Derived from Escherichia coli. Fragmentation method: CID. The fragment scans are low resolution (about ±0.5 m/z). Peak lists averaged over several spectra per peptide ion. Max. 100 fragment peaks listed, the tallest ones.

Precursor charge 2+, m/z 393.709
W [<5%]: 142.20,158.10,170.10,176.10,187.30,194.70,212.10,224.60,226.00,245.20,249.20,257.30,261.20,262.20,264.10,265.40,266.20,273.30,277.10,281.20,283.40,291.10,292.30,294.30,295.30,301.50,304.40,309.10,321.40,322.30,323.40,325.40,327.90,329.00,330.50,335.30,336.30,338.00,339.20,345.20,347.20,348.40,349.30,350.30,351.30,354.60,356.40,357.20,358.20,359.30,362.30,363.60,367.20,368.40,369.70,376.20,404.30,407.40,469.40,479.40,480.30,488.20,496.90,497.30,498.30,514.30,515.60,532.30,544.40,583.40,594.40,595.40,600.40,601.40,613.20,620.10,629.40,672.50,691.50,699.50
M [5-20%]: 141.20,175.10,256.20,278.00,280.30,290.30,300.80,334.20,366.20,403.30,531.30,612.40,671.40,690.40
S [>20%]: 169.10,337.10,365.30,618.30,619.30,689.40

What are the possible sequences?
PASQIDR (prob. 0.99)

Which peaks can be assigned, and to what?
175.10 (y_1 +R) | 290.30 (y_2 +D) | 403.30 (y_3 +I) | 531.30 (y_4 +Q) | 618.30 (y_5 +S) | 689.40 (y_6 +A) | 169.10 (b_2 +PA) | 256.20 (b_3 +S) | 497.30 (b_5 +QI) | 612.40 (b_6 +D) | 514.30 (y_4-NH3) | 600.40 (y_5-H2O) | 671.40 (y_6-H2O) | 594.40 (b_6-H2O) | 141.20 (a_2) | 404.30 (y_3 13C) | 532.30 (y_4 13C) | 619.30 (y_5 13C) | 672.50 (y_6-H2O 13C) | 690.40 (y_6 13C)